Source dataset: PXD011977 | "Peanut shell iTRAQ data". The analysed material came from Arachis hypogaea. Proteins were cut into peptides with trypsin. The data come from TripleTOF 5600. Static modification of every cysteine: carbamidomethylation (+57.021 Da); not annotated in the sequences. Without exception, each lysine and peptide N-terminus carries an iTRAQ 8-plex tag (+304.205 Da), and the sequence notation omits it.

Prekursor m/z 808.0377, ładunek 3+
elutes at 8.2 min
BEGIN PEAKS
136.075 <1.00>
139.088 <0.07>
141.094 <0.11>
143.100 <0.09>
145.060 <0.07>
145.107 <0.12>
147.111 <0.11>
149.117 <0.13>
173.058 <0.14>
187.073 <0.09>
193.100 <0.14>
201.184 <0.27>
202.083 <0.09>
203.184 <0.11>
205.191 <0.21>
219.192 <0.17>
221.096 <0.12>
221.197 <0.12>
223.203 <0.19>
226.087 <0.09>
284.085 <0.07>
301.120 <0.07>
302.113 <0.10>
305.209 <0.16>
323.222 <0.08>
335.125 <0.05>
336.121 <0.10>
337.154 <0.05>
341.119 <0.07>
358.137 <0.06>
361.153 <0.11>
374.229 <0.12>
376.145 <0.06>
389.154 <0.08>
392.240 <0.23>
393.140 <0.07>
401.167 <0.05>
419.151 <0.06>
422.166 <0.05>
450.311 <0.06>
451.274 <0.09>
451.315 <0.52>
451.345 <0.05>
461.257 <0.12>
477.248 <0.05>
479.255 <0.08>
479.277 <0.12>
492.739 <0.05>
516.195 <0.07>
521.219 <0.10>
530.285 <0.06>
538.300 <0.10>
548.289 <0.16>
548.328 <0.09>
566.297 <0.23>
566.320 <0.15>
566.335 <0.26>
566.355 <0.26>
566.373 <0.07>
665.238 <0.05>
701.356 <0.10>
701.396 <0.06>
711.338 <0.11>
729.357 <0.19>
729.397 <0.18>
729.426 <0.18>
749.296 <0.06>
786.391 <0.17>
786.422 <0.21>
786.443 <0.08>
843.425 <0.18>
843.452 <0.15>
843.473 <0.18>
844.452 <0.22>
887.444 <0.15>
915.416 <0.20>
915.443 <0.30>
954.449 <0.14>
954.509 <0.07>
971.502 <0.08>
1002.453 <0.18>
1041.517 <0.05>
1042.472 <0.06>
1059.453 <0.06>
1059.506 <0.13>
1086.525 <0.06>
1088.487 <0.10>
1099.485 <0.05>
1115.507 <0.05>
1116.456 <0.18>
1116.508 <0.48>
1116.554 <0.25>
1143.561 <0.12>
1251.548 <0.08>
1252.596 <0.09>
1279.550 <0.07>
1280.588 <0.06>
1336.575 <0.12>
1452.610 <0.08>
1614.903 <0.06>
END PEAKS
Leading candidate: SSSYGESGGYGDQGGYDK
Match probability: 0.99
PTMs: only the fixed ones; Elemental formula: C89[13C]14H152N26[15N]2O39; Theoretical neutral mass: 2421.1182 Da; Explained intensity: 43%; Backbone bonds with an ion: 17 of 17; Order taken from the database: none
Fragment ions: 136.075 = immonium Y | 451.315 = y1 | 1116.508 = b9 | 915.443 = b6 | 566.355 = y2 | 392.240 = b1 | 566.297 = b3 | 786.422 = y4 | 729.357 = b4 | 729.397 = y3 | 1002.453 = b7 | 786.391 = b5 | 305.209 = tag ion | 548.289 = b3-H2O | 843.452 = y5 | 1059.506 = b8 | 461.257 = b2-H2O | 479.277 = b2 | 1143.561 = y8 | 1336.575 = b11 | 538.300 = a3 | 451.274 = a2 | 548.328 = y2-H2O | 971.502 = y6 | 1279.550 = b10 | 393.140 = GYGD internal | 1086.525 = y7 | 477.248 = y6-H2O(2+)